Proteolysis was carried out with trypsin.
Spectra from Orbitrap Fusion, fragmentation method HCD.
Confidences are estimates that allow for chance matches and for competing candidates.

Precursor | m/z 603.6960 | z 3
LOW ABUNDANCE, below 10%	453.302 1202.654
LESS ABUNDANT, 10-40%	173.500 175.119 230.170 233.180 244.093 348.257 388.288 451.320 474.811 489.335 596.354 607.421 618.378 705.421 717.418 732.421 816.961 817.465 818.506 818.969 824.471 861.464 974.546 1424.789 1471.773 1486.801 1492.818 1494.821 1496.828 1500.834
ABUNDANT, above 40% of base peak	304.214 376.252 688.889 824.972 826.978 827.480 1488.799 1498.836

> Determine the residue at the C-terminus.
K = lysine.

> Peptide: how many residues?
Length: 10 residues.

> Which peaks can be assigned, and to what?
* 451.320 = y1
* 607.421 = y2
* 304.214 = y2(2+)
* 474.811 = y5(2+)
* 596.354 = y7(2+)
* 717.418 = y9(2+)
* 376.252 = b1
* 489.335 = b2
* 618.378 = b3
* 732.421 = b4
* 861.464 = b5
* 974.546 = b6
* 1202.654 = b8
* 705.421 = y3-17
* 818.506 = y4-17
* 348.257 = a1

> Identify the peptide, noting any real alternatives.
{"[+304.2071]-AIENELLDRK[+304.2071]": 0.99}

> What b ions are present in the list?
b1, b2, b3, b4, b5, b6 and b8.

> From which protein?
Glutathione synthetase (Gss, P46413), residues 222 to 231.

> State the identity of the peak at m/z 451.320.
Identity of m/z 451.320: y1 - the last residue (K), charge 1+.